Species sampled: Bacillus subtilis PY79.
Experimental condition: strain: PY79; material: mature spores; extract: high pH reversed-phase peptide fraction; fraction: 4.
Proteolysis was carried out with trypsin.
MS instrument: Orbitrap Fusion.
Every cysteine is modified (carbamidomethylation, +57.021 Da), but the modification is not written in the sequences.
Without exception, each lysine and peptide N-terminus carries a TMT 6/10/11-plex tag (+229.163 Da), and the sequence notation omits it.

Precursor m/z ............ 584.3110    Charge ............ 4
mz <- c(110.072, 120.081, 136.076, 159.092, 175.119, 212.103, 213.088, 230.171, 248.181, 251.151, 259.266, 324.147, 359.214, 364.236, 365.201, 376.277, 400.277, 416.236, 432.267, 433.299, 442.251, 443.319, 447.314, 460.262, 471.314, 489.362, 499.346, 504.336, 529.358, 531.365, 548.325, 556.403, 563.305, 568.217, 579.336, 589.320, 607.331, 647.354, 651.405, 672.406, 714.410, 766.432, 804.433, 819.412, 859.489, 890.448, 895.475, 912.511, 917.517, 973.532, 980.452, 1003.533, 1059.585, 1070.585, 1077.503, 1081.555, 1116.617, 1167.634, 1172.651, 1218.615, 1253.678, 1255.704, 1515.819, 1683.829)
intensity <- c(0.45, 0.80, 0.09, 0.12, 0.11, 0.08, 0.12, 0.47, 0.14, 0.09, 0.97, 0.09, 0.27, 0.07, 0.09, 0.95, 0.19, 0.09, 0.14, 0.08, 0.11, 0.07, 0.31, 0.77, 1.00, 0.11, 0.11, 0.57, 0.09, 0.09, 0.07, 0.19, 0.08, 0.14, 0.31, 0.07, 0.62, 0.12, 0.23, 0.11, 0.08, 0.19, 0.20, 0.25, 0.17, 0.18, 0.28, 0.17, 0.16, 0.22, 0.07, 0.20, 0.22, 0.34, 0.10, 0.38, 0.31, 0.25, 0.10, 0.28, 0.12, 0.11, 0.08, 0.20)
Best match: ETFPN[+0.9840]ALLHWEDFGAK (confident, 98%)
Modifications: deamidation on N5 | Molecular formula: C104[13C]8H162N22[15N]2O30 | Monoisotopic mass: 2333.2098 Da | Precursor error: +2.2 ppm | Share of listed intensity explained: 61% | Cleavages seen: 14 of 15 | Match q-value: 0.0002 | From protein: NAD-dependent malic enzyme 3 (malS, O34389) | Taxon: Bacillus subtilis | Order not fixed by the main ion series: P4-N5
Marked peaks:
| m/z | ion |
|---|---|
| 376.277 | y1 |
| 120.081 | imm(F) |
| 460.262 | b2 |
| 607.331 | b3 |
| 504.336 | y3 |
| 230.171 | whole tag |
| 110.072 | imm(H) |
| 1081.555 | y7 |
| 1116.617 | b8 |
| 579.336 | a3 |
| 447.314 | y2 |
| 1218.615 | y8 |
| 895.475 | y6 |
| 359.214 | b1 |
| 819.412 | b5 |
| 651.405 | y4 |
| 1003.533 | b7 |
| 1683.829 | b12 |
| 766.432 | y5 |
| 890.448 | b6 |
| 432.267 | a2 |
| 568.217 | internal HWED |
| 159.092 | imm(W) |
| 647.354 | internal PN[+0.9840]ALLH |
| 213.088 | internal PN[+0.9840] |
| 1253.678 | b9 |
| 442.251 | b2-H2O |
| 251.151 | internal LH |
| 324.147 | internal HW |
| 1515.819 | y11 |
| 589.320 | b3-H2O |
| 364.236 | internal LLH |